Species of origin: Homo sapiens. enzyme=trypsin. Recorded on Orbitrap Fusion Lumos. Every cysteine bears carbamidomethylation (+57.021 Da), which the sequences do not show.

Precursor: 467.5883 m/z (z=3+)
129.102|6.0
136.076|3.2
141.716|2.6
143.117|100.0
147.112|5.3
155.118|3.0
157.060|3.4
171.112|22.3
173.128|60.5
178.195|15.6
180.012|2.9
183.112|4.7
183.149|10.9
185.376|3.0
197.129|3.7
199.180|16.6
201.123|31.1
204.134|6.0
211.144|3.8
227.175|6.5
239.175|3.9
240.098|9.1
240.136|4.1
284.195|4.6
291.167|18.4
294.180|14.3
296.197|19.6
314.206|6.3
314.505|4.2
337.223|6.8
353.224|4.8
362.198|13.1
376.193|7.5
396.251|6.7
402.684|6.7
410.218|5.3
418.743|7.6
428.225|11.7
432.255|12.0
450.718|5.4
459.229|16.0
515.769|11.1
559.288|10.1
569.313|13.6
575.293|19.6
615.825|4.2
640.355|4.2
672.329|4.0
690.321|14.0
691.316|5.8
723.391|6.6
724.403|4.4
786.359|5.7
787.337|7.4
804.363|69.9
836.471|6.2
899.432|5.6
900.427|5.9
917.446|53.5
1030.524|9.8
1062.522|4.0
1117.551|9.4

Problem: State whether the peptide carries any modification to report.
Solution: None.

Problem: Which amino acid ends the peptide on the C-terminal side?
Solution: It is lysine (K).

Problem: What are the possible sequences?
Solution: GLLSLLNDFHSGK
ID confidence: 0.99
Not ruled out: n/a

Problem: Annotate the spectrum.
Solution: 143.117 (a2+); 804.363 (y7+); 173.128 (int LS-CO); 917.446 (y8+); 201.123 (int LS); 171.112 (b2+); 575.293 (y5+); 296.197 (int LLS-H2O); 291.167 (y3+); 199.180 (int LL-CO); 459.229 (y8++); 690.321 (y6+); 428.225 (y4+); 515.769 (y9++); 559.288 (y10++); 1030.524 (y9+); 1117.551 (y10+); 787.337 (y7-NH3+); 402.684 (y7++); 227.175 (int LL); 314.206 (int LLS); 204.134 (y2+); 129.102 (y1-H2O+); 900.427 (y8-NH3+); 786.359 (y7-H2O+); 899.432 (y8-H2O+); 450.718 (y8-NH3++); 410.218 (y4-H2O+); 147.112 (y1+); 183.112 (int LS-H2O); 284.195 (b3+); 615.825 (y11++)

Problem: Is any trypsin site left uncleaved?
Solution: Zero.

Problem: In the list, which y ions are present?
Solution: y1, y2, y3, y4, y5, y6, y7, y8, y9, y10 and y11.

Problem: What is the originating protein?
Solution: Coiled-coil domain-containing protein 28A (CCDC28A, Q8IWP9), residues 181 to 193.